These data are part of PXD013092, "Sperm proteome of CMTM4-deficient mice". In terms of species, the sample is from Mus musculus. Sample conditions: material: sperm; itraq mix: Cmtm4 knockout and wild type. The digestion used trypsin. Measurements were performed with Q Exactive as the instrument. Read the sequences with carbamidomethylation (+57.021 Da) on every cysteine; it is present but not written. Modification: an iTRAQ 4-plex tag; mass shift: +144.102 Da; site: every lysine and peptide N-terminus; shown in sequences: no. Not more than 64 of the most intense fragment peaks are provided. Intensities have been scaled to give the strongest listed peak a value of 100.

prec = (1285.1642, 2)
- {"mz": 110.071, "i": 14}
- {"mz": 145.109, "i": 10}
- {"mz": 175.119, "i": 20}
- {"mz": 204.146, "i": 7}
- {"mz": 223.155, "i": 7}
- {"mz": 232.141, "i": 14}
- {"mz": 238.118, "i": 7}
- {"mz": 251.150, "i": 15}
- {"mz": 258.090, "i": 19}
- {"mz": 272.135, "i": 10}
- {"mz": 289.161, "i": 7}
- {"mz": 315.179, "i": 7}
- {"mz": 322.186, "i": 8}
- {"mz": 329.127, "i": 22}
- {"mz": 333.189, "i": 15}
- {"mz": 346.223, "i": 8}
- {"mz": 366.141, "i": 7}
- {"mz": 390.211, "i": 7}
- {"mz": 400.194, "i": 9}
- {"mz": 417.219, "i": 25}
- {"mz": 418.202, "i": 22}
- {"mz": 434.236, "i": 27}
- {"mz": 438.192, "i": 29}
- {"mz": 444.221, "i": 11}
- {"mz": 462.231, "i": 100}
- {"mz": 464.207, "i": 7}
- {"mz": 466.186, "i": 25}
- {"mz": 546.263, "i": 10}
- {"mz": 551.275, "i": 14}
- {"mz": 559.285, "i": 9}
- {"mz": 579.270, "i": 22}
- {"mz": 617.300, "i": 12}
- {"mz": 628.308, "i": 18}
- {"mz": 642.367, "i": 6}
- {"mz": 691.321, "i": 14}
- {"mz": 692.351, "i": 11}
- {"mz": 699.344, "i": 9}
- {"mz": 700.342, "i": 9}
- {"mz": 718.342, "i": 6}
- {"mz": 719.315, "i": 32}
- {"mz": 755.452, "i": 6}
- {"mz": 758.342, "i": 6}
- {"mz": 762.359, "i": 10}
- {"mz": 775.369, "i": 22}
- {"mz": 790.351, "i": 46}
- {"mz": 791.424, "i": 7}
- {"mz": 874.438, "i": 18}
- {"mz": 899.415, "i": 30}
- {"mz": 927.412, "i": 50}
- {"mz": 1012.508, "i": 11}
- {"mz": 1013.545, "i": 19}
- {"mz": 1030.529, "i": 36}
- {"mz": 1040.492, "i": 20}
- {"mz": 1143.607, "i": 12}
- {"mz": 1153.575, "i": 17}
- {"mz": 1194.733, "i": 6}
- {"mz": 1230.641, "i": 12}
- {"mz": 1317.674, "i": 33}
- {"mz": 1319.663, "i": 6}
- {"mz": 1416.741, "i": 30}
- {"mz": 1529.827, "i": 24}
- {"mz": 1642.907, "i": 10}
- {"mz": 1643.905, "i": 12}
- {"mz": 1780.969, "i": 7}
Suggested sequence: STEPCAHLLVSSIGVVGTAEQNR, 0.99
Elemental formula: C105[13C]3H181N32[15N]O37S | Error: +2.0 ppm | Backbone bonds with an ion: 21 of 22 | Precursor neutral mass: 2568.314 Da | Order not fixed by the main ion series: G14-V15
Labelled peaks:
| m/z | ion |
|---|---|
| 175.119 | y1 |
| 289.161 | y2 |
| 417.219 | y3 |
| 546.263 | y4 |
| 617.300 | y5 |
| 718.342 | y6 |
| 775.369 | y7 |
| 874.438 | y8 |
| 1030.529 | y10 |
| 1143.607 | y11 |
| 1230.641 | y12 |
| 1317.674 | y13 |
| 1416.741 | y14 |
| 1529.827 | y15 |
| 1642.907 | y16 |
| 232.141 | b1 |
| 333.189 | b2 |
| 462.231 | b3 |
| 559.285 | b4 |
| 719.315 | b5 |
| 790.351 | b6 |
| 927.412 | b7 |
| 1040.492 | b8 |
| 1153.575 | b9 |
| 272.135 | y2-NH3 |
| 400.194 | y3-NH3 |
| 700.342 | y6-H2O |
| 758.342 | y7-NH3 |
| 1012.508 | y10-H2O |
| 315.179 | b2-H2O |
| 444.221 | b3-H2O |
| 204.146 | a1 |
| 434.236 | a3 |
| 691.321 | a5 |
| 762.359 | a6 |
| 899.415 | a7 |
| 223.155 | HL-CO internal |
| 251.150 | HL internal |
| 258.090 | PC internal |
| 322.186 | AHL internal |
| 329.127 | PCA internal |
| 466.186 | PCAH internal |
| 579.270 | PCAHL internal |
| 692.351 | PCAHLL internal |
| 110.071 | imm H |
| 145.109 | intact tag |
| 1643.905 | y16 isotope |